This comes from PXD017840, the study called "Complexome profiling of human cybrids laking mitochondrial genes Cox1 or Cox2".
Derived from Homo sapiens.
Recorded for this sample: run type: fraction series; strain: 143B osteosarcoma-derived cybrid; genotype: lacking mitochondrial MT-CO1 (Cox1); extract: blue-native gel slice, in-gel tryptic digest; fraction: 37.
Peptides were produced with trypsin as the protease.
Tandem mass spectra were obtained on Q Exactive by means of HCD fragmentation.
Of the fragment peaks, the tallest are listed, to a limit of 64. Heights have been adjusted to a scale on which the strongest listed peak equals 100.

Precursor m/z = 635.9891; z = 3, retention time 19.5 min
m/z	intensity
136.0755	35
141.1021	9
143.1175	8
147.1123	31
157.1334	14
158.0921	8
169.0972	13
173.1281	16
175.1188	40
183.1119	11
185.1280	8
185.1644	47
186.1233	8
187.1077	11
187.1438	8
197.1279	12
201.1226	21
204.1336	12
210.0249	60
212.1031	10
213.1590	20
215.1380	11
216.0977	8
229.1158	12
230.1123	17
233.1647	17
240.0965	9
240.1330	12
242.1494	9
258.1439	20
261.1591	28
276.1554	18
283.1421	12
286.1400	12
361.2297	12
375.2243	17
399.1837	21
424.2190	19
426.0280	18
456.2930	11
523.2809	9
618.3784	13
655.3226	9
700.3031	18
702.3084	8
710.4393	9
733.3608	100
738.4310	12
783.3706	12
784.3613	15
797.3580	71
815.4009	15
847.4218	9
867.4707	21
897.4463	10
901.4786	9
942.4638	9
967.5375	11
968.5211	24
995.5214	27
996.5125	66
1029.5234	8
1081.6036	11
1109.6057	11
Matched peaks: y1 = 175.1188, y5 = 700.3031, y6 = 797.3580, y6 2+ = 399.1837, b2 = 213.1590, b4 = 456.2930, b7 = 738.4310, b8 = 867.4707, b9 = 996.5125, b10 = 1109.6057, y1-NH3 = 158.0921, y6-CH4SO = 733.3608, a2 = 185.1644, a9 = 968.5211, a10 = 1081.6036, int PNA = 283.1421, imm Y = 136.0755
First choice: VLSRPNAQ(+0.98)ELPSM(+15.99)YQR (prob. 0.70); or VLSRPN(+0.98)AQELPSM(+15.99)YQR (prob. 0.25)
The site of the modification is ambiguous.